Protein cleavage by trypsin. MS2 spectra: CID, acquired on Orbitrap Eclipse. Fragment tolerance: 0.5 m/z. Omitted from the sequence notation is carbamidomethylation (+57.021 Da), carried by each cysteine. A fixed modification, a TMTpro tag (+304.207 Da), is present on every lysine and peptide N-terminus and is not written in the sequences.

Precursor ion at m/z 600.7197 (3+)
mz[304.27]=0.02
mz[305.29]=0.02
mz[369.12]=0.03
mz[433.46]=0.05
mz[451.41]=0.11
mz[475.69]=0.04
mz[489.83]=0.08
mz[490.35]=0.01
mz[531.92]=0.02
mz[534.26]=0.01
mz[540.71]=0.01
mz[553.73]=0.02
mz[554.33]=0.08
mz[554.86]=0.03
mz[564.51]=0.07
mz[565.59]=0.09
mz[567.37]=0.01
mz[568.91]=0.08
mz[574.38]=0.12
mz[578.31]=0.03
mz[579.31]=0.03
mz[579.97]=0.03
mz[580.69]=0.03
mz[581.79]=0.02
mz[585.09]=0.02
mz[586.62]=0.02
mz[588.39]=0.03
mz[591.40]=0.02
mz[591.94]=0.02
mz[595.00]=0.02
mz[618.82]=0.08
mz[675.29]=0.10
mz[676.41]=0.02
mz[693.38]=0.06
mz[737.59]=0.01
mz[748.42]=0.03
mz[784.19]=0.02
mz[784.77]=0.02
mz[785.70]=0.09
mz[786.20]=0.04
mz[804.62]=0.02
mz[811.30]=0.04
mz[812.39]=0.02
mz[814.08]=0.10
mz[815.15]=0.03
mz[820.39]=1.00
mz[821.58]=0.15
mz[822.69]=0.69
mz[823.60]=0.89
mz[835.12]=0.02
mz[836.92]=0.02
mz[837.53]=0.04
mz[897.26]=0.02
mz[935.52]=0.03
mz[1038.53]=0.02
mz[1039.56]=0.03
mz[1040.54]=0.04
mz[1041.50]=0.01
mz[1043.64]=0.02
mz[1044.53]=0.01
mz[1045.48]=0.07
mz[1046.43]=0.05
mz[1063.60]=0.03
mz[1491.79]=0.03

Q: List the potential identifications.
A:
1. KQIEELK (very strong, 98%)

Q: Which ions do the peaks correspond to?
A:
451.41,y1
489.83,b3^2
554.33,b4^2
564.51,y2
618.82,b5^2
675.29,b6^2 or y3-H2O
693.38,y3
822.69,y4
837.53,a2
935.52,y5
1063.60,y6